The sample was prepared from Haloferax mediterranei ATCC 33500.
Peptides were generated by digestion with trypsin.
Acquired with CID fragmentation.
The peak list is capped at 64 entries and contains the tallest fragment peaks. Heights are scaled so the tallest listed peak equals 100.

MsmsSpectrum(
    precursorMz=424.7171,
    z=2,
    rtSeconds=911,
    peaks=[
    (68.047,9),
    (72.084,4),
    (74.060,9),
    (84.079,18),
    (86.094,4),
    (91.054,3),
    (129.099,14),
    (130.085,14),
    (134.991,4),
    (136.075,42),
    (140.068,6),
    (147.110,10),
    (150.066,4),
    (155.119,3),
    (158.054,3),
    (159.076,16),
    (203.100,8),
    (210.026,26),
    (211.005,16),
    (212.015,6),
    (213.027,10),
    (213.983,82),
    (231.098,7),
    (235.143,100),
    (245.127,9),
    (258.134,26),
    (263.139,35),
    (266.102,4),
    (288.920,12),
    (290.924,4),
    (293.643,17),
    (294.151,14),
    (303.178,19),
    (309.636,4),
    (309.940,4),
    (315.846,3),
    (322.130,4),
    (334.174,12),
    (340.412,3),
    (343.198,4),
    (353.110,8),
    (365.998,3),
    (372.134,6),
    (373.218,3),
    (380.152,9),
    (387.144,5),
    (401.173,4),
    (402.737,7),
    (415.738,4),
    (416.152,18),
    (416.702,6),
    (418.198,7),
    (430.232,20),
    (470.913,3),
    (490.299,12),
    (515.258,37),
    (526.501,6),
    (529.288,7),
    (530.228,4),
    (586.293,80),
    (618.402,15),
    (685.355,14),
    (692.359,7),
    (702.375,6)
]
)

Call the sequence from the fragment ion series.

The 2+ precursor ion, m/z 424.7171, has neutral mass 847.420 Da.

From the C-terminus, the y series, with water plus one proton (19.018) as its origin:
y? 303.178: +284.160 = a gap, perhaps Q + R
y? 418.198: +115.020 = D
y? 515.258: +97.060 = P
y? 586.293: +71.035 = A
y? 685.355: +99.062 = V
From the final y ion to the full peptide (MH+): 163.07 = Y

b ladder as read from the N-terminus, with a proton (1.007) as the base:
b2 263.139: +262.132 = a gap, perhaps V + Y
b3 334.174: +71.035 = A

What the steps support is YVAPD[gap 284.160]; they leave the rest open.

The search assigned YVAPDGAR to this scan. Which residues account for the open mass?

- GAR: calculated 284.160, observed 284.160
Total: 847.419 Da calculated, 847.420 Da from the precursor.

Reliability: almost certain, 99%
Fragment ions: 303.178 y3+, 418.198 y4+, 515.258 y5+, 258.134 y5++, 586.293 y6+, 685.355 y7+, 263.139 b2+, 334.174 b3+, 401.173 y4-NH3+, 245.127 b2-H2O+, 235.143 a2+, 72.084 immonium V, 136.075 immonium Y